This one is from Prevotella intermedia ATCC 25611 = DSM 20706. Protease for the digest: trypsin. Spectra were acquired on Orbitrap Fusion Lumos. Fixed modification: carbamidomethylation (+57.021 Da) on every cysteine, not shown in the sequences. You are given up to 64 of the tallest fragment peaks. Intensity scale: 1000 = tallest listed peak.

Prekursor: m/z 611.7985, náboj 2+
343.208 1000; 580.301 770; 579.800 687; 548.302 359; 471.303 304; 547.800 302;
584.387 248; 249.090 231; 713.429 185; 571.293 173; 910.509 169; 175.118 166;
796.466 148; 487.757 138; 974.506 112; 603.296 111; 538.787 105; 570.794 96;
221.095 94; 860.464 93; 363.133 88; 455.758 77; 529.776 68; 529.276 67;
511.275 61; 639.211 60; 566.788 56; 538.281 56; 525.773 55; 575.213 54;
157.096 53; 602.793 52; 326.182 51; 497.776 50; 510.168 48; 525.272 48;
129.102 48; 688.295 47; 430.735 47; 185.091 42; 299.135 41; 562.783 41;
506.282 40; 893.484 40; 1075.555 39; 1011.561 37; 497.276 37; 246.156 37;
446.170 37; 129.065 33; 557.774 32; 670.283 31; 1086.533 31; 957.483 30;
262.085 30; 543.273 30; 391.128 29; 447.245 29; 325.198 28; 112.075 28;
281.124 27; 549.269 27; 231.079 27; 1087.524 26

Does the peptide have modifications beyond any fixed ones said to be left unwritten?
Yes: oxidation on M1 and oxidation on M4.

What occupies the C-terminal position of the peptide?
R = arginine.

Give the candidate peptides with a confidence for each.
M(ox)TNM(ox)ELKPAR
Est. probability: 0.99

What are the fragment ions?
- y(3), 343.208
- p-CH4SO²⁺+i, 580.301
- p-CH4SO²⁺, 579.800
- y(4), 471.303
- y(5), 584.387
- b(2), 249.090
- y(6), 713.429
- y(8)-CH4SO, 910.509
- y(1), 175.118
- y(7)-CH4SO, 796.466
- y(8)²⁺, 487.757
- y(8), 974.506
- a(2), 221.095
- y(7), 860.464
- b(3), 363.133
- y(8)-CH4SO²⁺, 455.758
- y(9)-H2O²⁺+i, 529.776
- y(9)-H2O²⁺, 529.276
- b(5), 639.211
- y(9)²⁺, 538.281
- b(5)-CH4SO, 575.213
- p-H2O²⁺, 602.793
- y(3)-NH3, 326.182
- b(4), 510.168
- b(6)-CH4SO, 688.295
- y(7)²⁺, 430.735
- b(2)-CH4SO, 185.091
- b(3)-CH4SO, 299.135
- y(9)-CH4SO²⁺, 506.282
- y(9), 1075.555
- y(9)-CH4SO, 1011.561
- y(2), 246.156
- b(4)-CH4SO, 446.170
- y(8)-NH3, 957.483
- internal NM(ox), 262.085
- internal NM(ox)E, 391.128
- y(3)-H2O, 325.198
- b(2)-H2O, 231.079

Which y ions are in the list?
y1, y2, y3, y4, y5, y6, y7, y8 and y9.